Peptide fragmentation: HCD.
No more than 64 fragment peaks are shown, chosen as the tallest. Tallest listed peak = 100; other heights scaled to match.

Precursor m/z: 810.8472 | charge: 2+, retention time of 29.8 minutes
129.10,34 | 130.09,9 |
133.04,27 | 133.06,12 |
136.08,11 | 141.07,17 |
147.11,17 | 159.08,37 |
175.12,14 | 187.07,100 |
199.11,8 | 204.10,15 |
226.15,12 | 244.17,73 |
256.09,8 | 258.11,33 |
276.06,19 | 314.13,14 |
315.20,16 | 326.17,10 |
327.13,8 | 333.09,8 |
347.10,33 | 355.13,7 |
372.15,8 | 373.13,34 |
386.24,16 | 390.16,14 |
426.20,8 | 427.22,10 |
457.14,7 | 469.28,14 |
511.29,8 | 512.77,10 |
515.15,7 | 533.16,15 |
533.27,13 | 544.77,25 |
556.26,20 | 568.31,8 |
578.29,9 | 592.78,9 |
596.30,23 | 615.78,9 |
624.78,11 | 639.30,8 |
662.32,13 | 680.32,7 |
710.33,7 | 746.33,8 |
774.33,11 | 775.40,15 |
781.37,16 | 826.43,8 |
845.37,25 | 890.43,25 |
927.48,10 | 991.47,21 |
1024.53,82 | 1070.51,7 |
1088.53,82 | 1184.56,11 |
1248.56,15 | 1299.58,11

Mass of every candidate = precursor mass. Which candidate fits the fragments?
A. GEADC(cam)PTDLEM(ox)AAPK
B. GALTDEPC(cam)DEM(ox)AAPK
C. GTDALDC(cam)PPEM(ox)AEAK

A
For the b and y ions, the match counts are 17 for A, 6 for B and 2 for C.

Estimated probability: 0.99
Peak annotations: 187.07 (b2), 1088.53 (y10), 1024.53 (y10-CH4SO), 244.17 (y2), 159.08 (a2), 129.10 (y1-H2O), 373.13 (b4), 258.11 (b3), 347.10 (int. ADC(cam)), 133.04 (C(cam) immonium), 890.43 (y8), 544.77 (y10++), 991.47 (y9), 556.26 (int. PTDLE), 276.06 (int. DC(cam)), 147.11 (y1), 386.24 (y4), 315.20 (y3), 775.40 (y7), 533.16 (b5), 1248.56 (y11), 469.28 (y5-CH4SO), 314.13 (int. PTD), 662.32 (y6), 533.27 (y5), 226.15 (y2-H2O), 1184.56 (y11-CH4SO), 624.78 (y11++), 1299.58 (y12-CH4SO), 927.48 (y9-CH4SO), 427.22 (int. PTDL), 512.77 (y10-CH4SO++), 615.78 (y11-H2O++), 130.09 (y1-NH3), 592.78 (y11-CH4SO++), 826.43 (y8-CH4SO), 199.11 (int. PT), 355.13 (b4-H2O), 515.15 (b5-H2O), 1070.51 (y10-H2O)